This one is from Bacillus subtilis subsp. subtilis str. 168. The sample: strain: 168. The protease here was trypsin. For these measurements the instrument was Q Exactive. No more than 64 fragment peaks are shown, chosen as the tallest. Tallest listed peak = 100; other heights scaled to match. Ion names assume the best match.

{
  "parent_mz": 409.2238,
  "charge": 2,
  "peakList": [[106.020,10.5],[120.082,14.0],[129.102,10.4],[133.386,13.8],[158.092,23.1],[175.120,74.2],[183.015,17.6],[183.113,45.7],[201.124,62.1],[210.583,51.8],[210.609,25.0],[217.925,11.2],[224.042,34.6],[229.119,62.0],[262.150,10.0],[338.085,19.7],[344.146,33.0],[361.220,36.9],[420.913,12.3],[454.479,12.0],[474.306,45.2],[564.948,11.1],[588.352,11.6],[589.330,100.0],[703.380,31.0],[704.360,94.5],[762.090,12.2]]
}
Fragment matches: {"175.120": "y1", "262.150": "y2", "361.220": "y3", "474.306": "y4", "589.330": "y5", "704.360": "y6", "229.119": "b2", "344.146": "b3", "158.092": "y1-NH3", "201.124": "a2"}
Top candidate: LDDIVSR - near certain
Chemical formula: C34H60N10O13
Monoisotopic mass: 816.4341 Da
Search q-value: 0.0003
From protein: Uncharacterized protein YtoI (ytoI, O34921)
Residues: 319-325
Taxon: Bacillus subtilis